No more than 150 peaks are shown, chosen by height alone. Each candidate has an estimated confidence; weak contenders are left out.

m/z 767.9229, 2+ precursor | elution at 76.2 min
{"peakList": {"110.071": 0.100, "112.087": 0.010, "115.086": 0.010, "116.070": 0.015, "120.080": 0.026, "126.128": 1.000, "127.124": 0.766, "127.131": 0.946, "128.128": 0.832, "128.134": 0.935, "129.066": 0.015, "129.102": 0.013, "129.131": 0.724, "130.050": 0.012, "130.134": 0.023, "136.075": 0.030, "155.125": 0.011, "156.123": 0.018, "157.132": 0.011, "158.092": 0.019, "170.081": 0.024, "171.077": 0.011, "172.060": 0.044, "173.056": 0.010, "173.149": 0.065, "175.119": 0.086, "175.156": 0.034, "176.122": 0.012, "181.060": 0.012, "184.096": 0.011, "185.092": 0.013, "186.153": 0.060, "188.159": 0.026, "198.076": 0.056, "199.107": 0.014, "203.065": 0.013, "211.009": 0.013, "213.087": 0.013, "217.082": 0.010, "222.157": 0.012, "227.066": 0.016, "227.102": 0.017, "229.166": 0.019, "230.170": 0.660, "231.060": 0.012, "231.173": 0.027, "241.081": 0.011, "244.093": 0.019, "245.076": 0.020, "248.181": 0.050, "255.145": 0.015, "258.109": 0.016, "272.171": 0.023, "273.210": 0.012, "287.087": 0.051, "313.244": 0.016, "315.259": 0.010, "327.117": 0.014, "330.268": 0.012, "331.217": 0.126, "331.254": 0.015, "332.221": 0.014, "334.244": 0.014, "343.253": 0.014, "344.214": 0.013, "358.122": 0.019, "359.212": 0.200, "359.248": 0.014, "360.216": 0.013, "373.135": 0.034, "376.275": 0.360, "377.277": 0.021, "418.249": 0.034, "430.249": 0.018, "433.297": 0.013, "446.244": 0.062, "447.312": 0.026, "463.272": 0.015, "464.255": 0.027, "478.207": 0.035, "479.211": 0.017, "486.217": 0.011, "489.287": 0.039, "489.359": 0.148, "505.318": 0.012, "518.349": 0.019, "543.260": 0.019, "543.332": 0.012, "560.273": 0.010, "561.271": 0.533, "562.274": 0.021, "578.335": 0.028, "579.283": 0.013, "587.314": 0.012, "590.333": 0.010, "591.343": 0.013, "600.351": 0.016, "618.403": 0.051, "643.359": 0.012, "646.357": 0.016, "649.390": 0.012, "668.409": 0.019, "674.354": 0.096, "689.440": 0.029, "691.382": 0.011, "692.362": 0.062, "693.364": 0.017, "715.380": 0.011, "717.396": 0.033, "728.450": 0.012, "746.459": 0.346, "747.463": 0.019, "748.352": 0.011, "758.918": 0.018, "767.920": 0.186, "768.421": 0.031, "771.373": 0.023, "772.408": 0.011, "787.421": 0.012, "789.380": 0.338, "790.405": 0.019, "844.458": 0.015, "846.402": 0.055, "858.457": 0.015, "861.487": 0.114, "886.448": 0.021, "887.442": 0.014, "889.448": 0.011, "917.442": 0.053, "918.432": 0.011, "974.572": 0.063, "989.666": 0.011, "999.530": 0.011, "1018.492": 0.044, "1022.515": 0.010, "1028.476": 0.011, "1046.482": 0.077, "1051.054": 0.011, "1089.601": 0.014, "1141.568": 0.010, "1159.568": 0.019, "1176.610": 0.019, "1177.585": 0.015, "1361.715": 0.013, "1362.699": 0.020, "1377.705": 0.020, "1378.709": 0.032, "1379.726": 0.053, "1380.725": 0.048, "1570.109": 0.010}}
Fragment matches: reporter = 126.128; reporter = 127.124; reporter = 127.131; reporter = 128.128; reporter = 128.134; internal-GA = 129.066; reporter = 129.131; reporter = 130.134; internal-N(+0.98)G = 173.056; internal-SD = 203.065; intact tag = 230.170; intact tag isotope = 231.173; internal-N(+0.98)GA = 244.093; internal-GAQ(+0.98) = 258.109; a1 = 331.217; a1 isotope = 332.221; b1 = 359.212; y1-NH3 = 359.248; b1 isotope = 360.216; internal-N(+0.98)GAQ(+0.98) = 373.135; y1 = 376.275; y1 isotope = 377.277; a2 = 418.249; b2 = 446.244; y2 = 489.359; b3-H2O = 543.260; b3 = 561.271; b3 isotope = 562.274; y3 = 618.403; a4 = 646.357; b4 = 674.354; y4 = 689.440; y5 = 746.459; y5 isotope = 747.463; p-H2O²⁺ = 758.918; p²⁺ = 767.920; p²⁺ isotope = 768.421; b5-H2O = 771.373; b5 = 789.380; y6-NH3 = 844.458; b6 = 846.402; y6 = 861.487; a7 = 889.448; b7 = 917.442; y7 = 974.572; a8 = 1018.492; b8-H2O = 1028.476; b8 = 1046.482; y8 = 1089.601; b9 = 1159.568
Sequences that fit:
1. (+229.16)-ESDLN(+0.98)GAQ(+0.98)IK(+229.16) (0.99)
Formula: C60[13C]8H113N13[15N]2O24
Intensity explained: 82%
Bonds covered: 9 of 9
Protein: Lamin-B1 (LMNB1, P20700)
Species: Homo sapiens
Residues whose order the peaks leave open: none

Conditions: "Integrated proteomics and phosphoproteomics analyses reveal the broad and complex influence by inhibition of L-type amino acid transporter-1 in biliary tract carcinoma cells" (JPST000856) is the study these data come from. Biological source: Homo sapiens. Recorded for this sample: strain: HuCCT1; material: biliary tract cancer cells; extract: whole proteome. Proteolysis was carried out with trypsin. Instrument used: Q Exactive.